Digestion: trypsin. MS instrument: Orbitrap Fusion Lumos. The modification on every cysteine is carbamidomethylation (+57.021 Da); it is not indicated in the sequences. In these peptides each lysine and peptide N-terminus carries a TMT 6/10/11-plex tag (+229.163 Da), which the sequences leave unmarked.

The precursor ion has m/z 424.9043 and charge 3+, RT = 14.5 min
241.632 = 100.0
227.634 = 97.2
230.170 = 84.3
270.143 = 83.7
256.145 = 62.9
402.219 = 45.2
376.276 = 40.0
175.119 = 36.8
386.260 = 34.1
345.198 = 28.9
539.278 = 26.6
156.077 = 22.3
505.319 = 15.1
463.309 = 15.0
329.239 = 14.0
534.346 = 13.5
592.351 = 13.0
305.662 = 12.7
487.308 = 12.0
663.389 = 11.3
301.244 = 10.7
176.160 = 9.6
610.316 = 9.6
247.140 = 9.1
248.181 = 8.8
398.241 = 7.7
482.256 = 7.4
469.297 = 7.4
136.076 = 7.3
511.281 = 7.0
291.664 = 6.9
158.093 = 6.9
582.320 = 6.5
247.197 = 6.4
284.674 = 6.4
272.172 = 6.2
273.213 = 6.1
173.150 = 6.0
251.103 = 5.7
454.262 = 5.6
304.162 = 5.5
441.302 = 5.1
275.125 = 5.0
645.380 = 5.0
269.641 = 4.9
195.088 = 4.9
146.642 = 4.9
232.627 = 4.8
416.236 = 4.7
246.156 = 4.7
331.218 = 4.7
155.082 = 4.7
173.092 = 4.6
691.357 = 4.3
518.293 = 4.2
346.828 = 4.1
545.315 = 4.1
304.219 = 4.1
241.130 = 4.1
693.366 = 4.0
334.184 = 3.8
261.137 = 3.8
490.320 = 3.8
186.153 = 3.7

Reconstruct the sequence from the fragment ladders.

Given a precursor m/z of 424.9043 and a charge of 3+, the neutral mass equals 1271.691 Da.

Stepping through the y ions from the C-terminus, beginning from water plus a proton (19.018):
y1 376.276: +357.258 = K(+229.16)
y2 505.319: +129.043 = E
y3 592.351: +87.032 = S
y4 663.389: +71.038 = A
Between the last y ion and the whole peptide (MH+): 609.31 = residues left unassigned

b-ion ladder, read starting at the N-terminus, from a single proton (1.007):
b1 345.198: +344.191 = D with the terminal +229.16
b2 482.256: +137.058 = H
b3 539.278: +57.022 = G
b4 610.316: +71.038 = A

Peptide match DHGAASEK; calc. mass 1271.688 Da.

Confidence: 0.99
Peak annotations: b2++ 241.63, tag ion 230.17, b3++ 270.14, y1+ 376.28, b1+ 345.20, b3+ 539.28, y2+ 505.32, y3+ 592.35, b4++ 305.66, y2-H2O+ 487.31, y4+ 663.39, b4+ 610.32, b2+ 482.26, a3+ 511.28, a4+ 582.32, a2+ 454.26, y4-H2O+ 645.38, b2-H2O++ 232.63, b3-H2O++ 261.14